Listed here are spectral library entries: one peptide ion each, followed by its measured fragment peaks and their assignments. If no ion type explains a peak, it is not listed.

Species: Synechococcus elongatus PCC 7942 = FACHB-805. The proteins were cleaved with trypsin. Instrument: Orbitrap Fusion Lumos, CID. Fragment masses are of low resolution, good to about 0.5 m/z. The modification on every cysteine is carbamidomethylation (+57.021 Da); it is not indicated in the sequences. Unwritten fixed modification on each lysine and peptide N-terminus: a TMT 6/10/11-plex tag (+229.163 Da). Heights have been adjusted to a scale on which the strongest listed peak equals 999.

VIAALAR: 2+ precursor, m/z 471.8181
157.16(43) <y1-H2O+>
229.18(142) <y2-NH3+>
301.26(113) <a1+>
442.34(164) <b2+>
463.04(465) <prec-H2O++>
501.39(107) <y5+>
584.52(221) <b4+>
585.47(93) <b4+ isotope>
614.47(267) <y6+>
615.61(121) <y6+ isotope>
697.59(272) <b5+>
698.53(125) <b5+ isotope>
768.54(999) <b6+>
769.61(334) <b6+ isotope>
Posterior probability: 95%

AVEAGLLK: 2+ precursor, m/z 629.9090
273.26(196) <a1+>
301.25(725) <b1+>
372.34(180) <a2+>
376.35(833) <y1+>
377.33(144) <y1+ isotope>
400.35(500) <b2+>
401.34(77) <b2+ isotope>
489.47(582) <y2+>
490.48(133) <y2+ isotope>
501.44(165) <a3+>
529.42(960) <b3+>
585.49(41) <y3-NH3+>
600.45(579) <b4+>
621.21(310) <prec-H2O++>
657.48(362) <b5+>
658.48(163) <b5+ isotope>
659.57(685) <y4+>
660.58(255) <y4+ isotope>
730.61(999) <y5+>
731.59(362) <y5+ isotope>
770.56(589) <b6+>
771.52(227) <b6+ isotope>
841.62(149) <y6-H2O+>
859.64(615) <y6+>
860.60(232) <y6+ isotope>
883.64(412) <b7+>
884.64(193) <b7+ isotope>
958.71(557) <y7+>
959.74(259) <y7+ isotope>
Posterior probability: 99%

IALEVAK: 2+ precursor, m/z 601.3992
315.27(281) <a1+>
343.27(472) <b1+>
376.29(398) <y1+>
377.31(66) <y1+ isotope>
386.32(34) <a2+>
414.35(491) <b2+>
415.44(102) <b2+ isotope>
447.33(656) <y2+>
448.40(137) <y2+ isotope>
499.46(101) <a3+>
527.41(454) <b3+>
546.39(619) <y3+>
547.43(191) <y3+ isotope>
592.47(186) <prec-H2O++>
628.44(40) <a4+>
656.45(757) <b4+>
657.45(313) <b4+ isotope>
675.47(582) <y4+>
676.51(171) <y4+ isotope>
755.57(410) <b5+>
756.62(130) <b5+ isotope>
788.56(463) <y5+>
789.56(208) <y5+ isotope>
826.56(233) <b6+>
827.57(73) <b6+ isotope>
859.59(999) <y6+>
860.57(437) <y6+ isotope>
Posterior probability: 99%

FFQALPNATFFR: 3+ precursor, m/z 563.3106
377.33(863) <b1+>
378.29(999) <y6++>
426.89(528) <y7++>
469.36(29) <y3+>
570.33(29) <y4+>
652.37(25) <b3+>
656.55(146) <y11++>
723.44(310) <b4+>
724.44(97) <b4+ isotope>
836.54(286) <b5+>
837.51(88) <b5+ isotope>
852.48(451) <y7+>
853.47(185) <y7+ isotope>
Posterior probability: 98%